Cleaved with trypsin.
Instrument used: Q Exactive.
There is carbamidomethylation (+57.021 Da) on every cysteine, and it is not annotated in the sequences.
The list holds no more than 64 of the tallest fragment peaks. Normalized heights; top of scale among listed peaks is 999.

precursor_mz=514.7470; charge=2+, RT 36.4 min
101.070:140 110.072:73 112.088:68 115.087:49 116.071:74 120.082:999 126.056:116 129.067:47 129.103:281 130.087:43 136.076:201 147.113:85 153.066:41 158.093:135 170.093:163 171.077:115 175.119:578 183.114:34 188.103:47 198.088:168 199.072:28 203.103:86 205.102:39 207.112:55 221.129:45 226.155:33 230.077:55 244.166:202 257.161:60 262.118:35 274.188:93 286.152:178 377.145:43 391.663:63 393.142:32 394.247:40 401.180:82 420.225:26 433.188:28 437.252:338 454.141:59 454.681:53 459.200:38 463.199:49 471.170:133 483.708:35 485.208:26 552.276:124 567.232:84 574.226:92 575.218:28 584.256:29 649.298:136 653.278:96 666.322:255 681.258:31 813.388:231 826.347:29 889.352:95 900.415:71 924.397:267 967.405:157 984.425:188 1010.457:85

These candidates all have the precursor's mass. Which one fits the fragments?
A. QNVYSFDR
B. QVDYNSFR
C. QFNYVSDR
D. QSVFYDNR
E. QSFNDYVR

The answer is E. A count of matched b and y ions gives 2 for A, 3 for B, 2 for C, 3 for D and 7 for E.

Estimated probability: 99%
Explained peaks: 120.082 = immonium F | 175.119 = y1 | 437.252 = y3 | 666.322 = y5 | 813.388 = y6 | 136.076 = immonium Y | 198.088 = b2-18 | 101.070 = a1 | 649.298 = y5-17 | 158.093 = y1-17 | 552.276 = y4 | 274.188 = y2 | 574.226 = b5-18 | 900.415 = y7 | 112.088 = immonium R-17 | 257.161 = y2-17 | 230.077 = int ND | 188.103 = a2 | 377.145 = int FND | 459.200 = b4-18 | 262.118 = int FN | 393.142 = int NDY | 199.072 = b2-17 | 575.218 = b5-17 | 420.225 = y3-17